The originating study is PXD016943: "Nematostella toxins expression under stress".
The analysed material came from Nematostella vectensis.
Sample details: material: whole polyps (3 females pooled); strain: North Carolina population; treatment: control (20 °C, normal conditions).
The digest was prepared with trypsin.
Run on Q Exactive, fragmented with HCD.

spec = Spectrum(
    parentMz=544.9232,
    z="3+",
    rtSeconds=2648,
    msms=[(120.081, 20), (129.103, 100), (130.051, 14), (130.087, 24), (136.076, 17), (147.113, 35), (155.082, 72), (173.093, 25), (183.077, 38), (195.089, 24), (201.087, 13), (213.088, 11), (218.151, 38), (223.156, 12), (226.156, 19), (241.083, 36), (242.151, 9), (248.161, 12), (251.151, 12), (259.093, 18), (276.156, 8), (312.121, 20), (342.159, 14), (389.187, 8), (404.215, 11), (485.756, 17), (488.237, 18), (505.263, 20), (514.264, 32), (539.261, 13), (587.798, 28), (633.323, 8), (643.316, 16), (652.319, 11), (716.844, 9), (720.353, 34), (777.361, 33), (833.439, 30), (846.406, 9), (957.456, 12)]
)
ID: EAEEFGHLSQTGEAK (prob. 0.99)
Mods: none | Calculated monoisotopic mass: 1631.7427 Da | Precursor mass error: +3.1 ppm | Bonds covered: 12 of 14 | Protein match: enoyl-CoA hydratase (NEMVEDRAFT_v1g189124, A7SF39) | Precursor neutral mass: 1631.748 Da | Order not fixed by the main ion series: E1-A2, G12-E13
Peak identities: 147.113 [y1]; 218.151 [y2]; 404.215 [y4]; 505.263 [y5]; 633.323 [y6]; 720.353 [y7]; 833.439 [y8]; 485.756 [y9^2+]; 514.264 [y10^2+]; 587.798 [y11^2+]; 652.319 [y12^2+]; 716.844 [y13^2+]; 201.087 [b2]; 129.103 [y1-H2O]; 130.087 [y1-NH3]; 488.237 [y5-NH3]; 643.316 [y12-H2O^2+]; 183.077 [b2-H2O]; 312.121 [b3-H2O]; 173.093 [a2]; 195.089 [int. GH]; 223.156 [int. HL-CO]; 241.083 [int. EE-H2O]; 251.151 [int. HL]; 259.093 [int. EE]; 342.159 [int. FGH]; 120.081 [imm. F]